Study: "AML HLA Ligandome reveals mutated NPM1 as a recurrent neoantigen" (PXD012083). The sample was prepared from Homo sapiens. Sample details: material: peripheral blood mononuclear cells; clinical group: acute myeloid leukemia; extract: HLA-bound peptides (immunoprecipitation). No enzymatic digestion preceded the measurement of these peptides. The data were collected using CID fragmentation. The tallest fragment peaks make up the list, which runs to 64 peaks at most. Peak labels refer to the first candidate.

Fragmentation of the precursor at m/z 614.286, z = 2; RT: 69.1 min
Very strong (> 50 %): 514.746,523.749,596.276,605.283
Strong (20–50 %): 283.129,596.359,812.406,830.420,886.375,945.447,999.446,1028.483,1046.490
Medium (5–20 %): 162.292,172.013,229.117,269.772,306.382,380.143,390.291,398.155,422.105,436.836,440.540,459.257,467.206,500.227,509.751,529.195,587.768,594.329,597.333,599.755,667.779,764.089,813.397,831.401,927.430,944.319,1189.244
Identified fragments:
283.129 y2 +TY
398.155 y3 +D
529.195 y4 +M
886.375 y7 +NRS
999.446 y8 +I
500.227 y8^2
229.117 b2 +EV
830.420 b7
945.447 b8 +D
1046.490 b9 +T
523.749 b9^2
380.143 y3-H2O
594.329 b5-H2O
812.406 b7-H2O
813.397 b7-NH3
927.430 b8-H2O
1028.483 b9-H2O
514.746 b9-H2O^2
605.283 p-H2O^2
Peptide matches:
- EVINRSMDTY | 0.99
PTMs: none; Formula: C51H82N14O19S; Matched intensity: 68%; Bond coverage: 6 of 9; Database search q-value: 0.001; From protein: Guided entry of tail-anchored proteins factor CAMLG (CAMLG, P49069); Location: 255-264; Organism: Homo sapiens; Neutral mass: 1226.557 Da; Order not fixed by the main ion series: E1-V2, N4-S6